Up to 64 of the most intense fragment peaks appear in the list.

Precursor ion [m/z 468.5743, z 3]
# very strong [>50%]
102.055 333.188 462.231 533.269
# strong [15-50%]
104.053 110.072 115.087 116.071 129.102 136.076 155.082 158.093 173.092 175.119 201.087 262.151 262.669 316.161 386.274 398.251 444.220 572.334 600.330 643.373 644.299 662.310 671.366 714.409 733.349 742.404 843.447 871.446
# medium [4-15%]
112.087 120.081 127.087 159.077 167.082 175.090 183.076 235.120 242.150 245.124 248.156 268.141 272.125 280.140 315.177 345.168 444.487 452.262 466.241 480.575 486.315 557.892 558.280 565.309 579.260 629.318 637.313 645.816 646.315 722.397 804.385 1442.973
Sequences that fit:
1) LQRAMAAEAEASR (confidence 0.99)
PTMs: none
Molecular formula: C56H98N20O20S
Precursor mass error: +1.7 ppm
Matched intensity: 73%
Protein's organism: Homo sapiens
Order not fixed by the main ion series: A4-M5
Annotated peaks: E immonium at 102.055; M immonium at 104.053; R-NH3 immonium at 112.087; y1-NH3 at 158.093; internal AS at 159.077; internal AE-CO at 173.092; y1 at 175.119; internal AE-H2O at 183.076; internal AE at 201.087; b2 at 242.150; y2-NH3 at 245.124; y2 at 262.151; internal AAE at 272.125; y3-H2O at 315.177; y3-NH3 at 316.161; y3 at 333.188; b3 at 398.251; y4-H2O at 444.220; b4-NH3 at 452.262; y4 at 462.231; y5 at 533.269; a5 at 572.334; b5 at 600.330; a6 at 643.373; y6-H2O at 644.299; y12++ at 645.816; y12++ 13C at 646.315; y6 at 662.310; b6 at 671.366; a7 at 714.409; y7 at 733.349; b7 at 742.404; y8 at 804.385; a8 at 843.447; b8 at 871.446

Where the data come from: The sample is from Homo sapiens. Sample conditions: strain: EBV-transformed B-lymphoblastoid cell line; material: cells; medium: RPMI with 10% fetal calf serum; extract: HLA-DQ bound peptides, anti-DQ affinity purification and acid elution; method: nano-LC C18, Q Exactive data-dependent acquisition, positive mode. Fragmented by HCD.